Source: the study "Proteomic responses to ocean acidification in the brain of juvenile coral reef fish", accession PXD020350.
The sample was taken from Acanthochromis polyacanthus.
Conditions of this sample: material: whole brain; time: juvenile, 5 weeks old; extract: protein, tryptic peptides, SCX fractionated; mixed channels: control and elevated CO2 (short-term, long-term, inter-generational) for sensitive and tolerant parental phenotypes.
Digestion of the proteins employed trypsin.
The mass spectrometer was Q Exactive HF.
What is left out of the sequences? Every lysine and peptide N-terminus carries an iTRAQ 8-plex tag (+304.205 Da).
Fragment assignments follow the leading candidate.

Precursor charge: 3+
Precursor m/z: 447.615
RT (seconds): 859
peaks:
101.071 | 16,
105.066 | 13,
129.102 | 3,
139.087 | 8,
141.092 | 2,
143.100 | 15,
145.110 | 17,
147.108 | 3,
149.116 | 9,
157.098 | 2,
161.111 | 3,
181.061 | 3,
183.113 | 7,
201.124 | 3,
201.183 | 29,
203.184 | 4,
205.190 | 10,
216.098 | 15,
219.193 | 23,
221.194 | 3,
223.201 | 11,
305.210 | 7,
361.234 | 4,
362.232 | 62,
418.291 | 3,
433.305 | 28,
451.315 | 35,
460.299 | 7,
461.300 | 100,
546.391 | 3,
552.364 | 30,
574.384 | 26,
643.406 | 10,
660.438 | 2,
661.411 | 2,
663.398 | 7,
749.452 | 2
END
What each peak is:
451.315	y1+
552.364	y2+
362.232	b1+
461.300	b2+
574.384	b3+
661.411	b4+
663.398	y3-NH3+
643.406	b4-H2O+
433.305	a2+
546.391	a3+
183.113	int. LS-H2O
201.124	int. LS
216.098	int. SQ
101.071	imm(Q)
305.210	intact tag
Interpretation: GVLSQTK - very high, 99%
Calculated mass: 1339.8285 Da
Matched intensity: 67%
Cleavages seen: 6 of 6
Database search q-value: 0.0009
Protein match: H15 domain-containing protein (A0A3Q1EXB5)
Residues: 54-60
Organism: Acanthochromis polyacanthus
Precursor neutral mass: 1339.823 Da